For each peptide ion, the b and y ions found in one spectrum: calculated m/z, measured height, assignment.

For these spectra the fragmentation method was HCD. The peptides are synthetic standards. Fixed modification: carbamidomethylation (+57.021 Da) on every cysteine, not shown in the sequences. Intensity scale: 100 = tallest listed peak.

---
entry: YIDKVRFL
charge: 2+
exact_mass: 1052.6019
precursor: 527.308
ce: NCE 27
mz: [132.102,277.155,279.170,331.721,388.227,389.235,392.182,435.271,445.777,461.761,520.277,534.340,619.345,662.435,775.446,777.462,890.546]
h: [1,15,2,3,4,20,7,7,20,4,1,19,3,18,2,100,8]
ann: ["y1","b2","y2","y5 2+","b6 2+","y6 2+","b3","y3","y7 2+","b7 2+","b4","y4","b5","y5","b6","y6","y7"]

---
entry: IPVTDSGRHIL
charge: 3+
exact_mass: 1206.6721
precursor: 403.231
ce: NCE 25
mz: [132.102,211.144,245.186,341.703,399.217,449.741,482.254,499.275,526.287,538.796,547.801,595.367,682.399,797.426,898.474,997.543]
h: [13,4,4,15,2,22,21,29,1,13,100,2,7,7,25,2]
ann: ["y1","b2","y2","y6 2+","y7 2+","y8 2+","b9 2+","y9 2+","b5","b10 2+","y10 2+","y5","y6","y7","y8","y9"]

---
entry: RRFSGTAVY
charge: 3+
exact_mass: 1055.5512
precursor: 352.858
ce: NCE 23
mz: [157.108,182.081,230.643,274.159,281.150,302.669,313.210,353.193,388.712,438.246,705.379,776.416]
h: [1,60,1,1,1,1,1,12,89,100,1,5]
ann: ["b2 2+","y1","b3 2+","b4 2+","y2","b5 2+","b2","b6 2+","b7 2+","b8 2+","b6","b7"]

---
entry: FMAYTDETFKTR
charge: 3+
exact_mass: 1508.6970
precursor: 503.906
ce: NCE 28
mz: [175.119,276.167,276.169,279.116,326.692,350.153,391.214,404.262,448.727,499.251,551.330,580.783,616.301,652.378,681.822,781.420,896.447,997.495,1160.558]
h: [2,3,3,15,1,3,3,3,4,26,4,32,100,6,20,6,10,17,2]
ann: ["y1","y2","y4 2+","b2","y5 2+","b3","y6 2+","y3","y7 2+","y8 2+","y4","y9 2+","y10 2+","y5","y11 2+","y6","y7","y8","y9"]

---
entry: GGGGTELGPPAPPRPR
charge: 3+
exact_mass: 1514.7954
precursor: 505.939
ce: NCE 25
mz: [115.050,172.072,229.093,311.693,330.141,347.211,395.738,444.264,459.183,472.775,529.317,572.267,593.838,622.378,629.289,644.362,672.873,701.383]
h: [1,1,4,4,4,1,1,31,3,100,59,8,42,1,3,18,9,10]
ann: ["b2","b3","b4","y5 2+","b5","y6 2+","y7 2+","y8 2+","b6","y9 2+","y10 2+","b7","y11 2+","y5","b8","y12 2+","y13 2+","y14 2+"]

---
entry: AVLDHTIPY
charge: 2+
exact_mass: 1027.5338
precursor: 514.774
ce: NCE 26
mz: [171.113,182.081,279.134,284.197,375.711,392.218,399.224,424.237,429.721,479.256,536.283,630.325,637.330,745.352,750.414,847.467,858.436]
h: [6,1,100,1,1,1,1,3,1,1,2,1,12,1,49,1,8]
ann: ["b2","y1","y2","b3","b7 2+","y3","b4","b8 2+","y7 2+","y8 2+","b5","y5","b6","y6","b7","b8","y7"]

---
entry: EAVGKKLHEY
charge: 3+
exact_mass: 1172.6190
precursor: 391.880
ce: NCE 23
mz: [182.081,201.087,311.124,345.184,432.259,437.743,448.183,487.277,496.780,522.795,561.267,689.362]
h: [30,5,3,4,5,100,3,48,66,14,4,4]
ann: ["y1","b2","y2","y5 2+","b8 2+","y7 2+","y3","y8 2+","b9 2+","y9 2+","y4","y5"]

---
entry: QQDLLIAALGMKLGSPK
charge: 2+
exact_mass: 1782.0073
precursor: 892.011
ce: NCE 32
mz: [147.113,244.166,257.124,331.198,372.151,388.219,485.235,501.294,501.303,593.355,598.320,629.398,711.404,760.439,817.460,930.544,1001.581,1072.618,1185.702,1298.786,1526.897]
h: [10,21,17,5,16,5,21,12,12,4,20,12,5,4,43,31,44,100,59,26,14]
ann: ["y1","y2","b2","y3","b3","y4","b4","y10 2+","y5","y12 2+","b5","y6","b6","y7","y8","y9","y10","y11","y12","y13","y15"]

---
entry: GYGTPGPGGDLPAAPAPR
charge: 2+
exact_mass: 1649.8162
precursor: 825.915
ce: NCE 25
mz: [175.119,221.092,272.172,278.114,343.209,379.161,440.262,476.214,511.299,533.235,559.801,582.336,588.312,630.288,636.838,679.389,687.362,715.873,744.331,792.473,797.405,859.358,907.500,964.521,972.442,1021.543,1118.595,1140.532,1175.617,1211.569,1272.670,1379.659,1430.739]
h: [1,3,1,2,1,6,5,1,1,1,5,1,2,1,100,8,5,2,1,4,1,1,1,1,1,1,5,1,3,1,15,1,1]
ann: ["y1","b2","y2","b3","y3","b4","y4","b5","y5","b6","y12 2+","y6","y13 2+","b7","y14 2+","y7","y15 2+","y16 2+","b9","y8","y17 2+","b10","y9","y10","b11","y11","y12","b13","y13","b14","y14","b16","y16"]

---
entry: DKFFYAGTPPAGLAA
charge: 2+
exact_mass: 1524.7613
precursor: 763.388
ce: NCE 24
mz: [161.092,244.129,274.176,331.198,391.198,499.287,514.248,538.266,562.774,596.340,598.293,626.803,683.346,697.388,701.329,718.864,754.409,772.366,825.446,829.388,930.436,988.510,1027.488,1195.578,1252.600,1282.647,1365.684]
h: [25,4,3,4,4,5,1,8,1,100,2,15,33,4,13,28,19,14,10,4,44,5,2,7,17,1,10]
ann: ["y2","b2","y3","y4","b3","y6","b9 2+","b4","b10 2+","y7","b11 2+","b12 2+","b13 2+","y8","b5","b14 2+","y9","b6","y10","b7","b8","y11","b9","b11","b12","y13","b13"]

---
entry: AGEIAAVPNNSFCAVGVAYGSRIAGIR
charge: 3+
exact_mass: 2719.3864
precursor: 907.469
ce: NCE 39
mz: [129.066,175.119,258.108,288.203,345.224,371.193,416.262,442.230,496.785,513.267,529.346,610.349,612.335,659.883,685.447,695.402,775.417,829.500,848.951,892.467,949.489,992.564,1006.510,1055.036,1063.601,1104.571,1140.089,1162.669,1175.608,1219.691,1318.759,1389.796,1549.827]
h: [21,40,60,2,5,18,9,20,1,17,8,8,2,5,1,6,6,2,7,6,9,2,9,100,7,12,8,2,5,6,2,2,2]
ann: ["b2","y1","b3","y2","y3","b4","y4","b5","y9 2+","b6","y5","y12 2+","b7","y13 2+","y6","y14 2+","y15 2+","y8","y16 2+","y17 2+","y18 2+","y9","y19 2+","y20 2+","y10","y21 2+","y22 2+","y11","y23 2+","y12","y13","y14","y15"]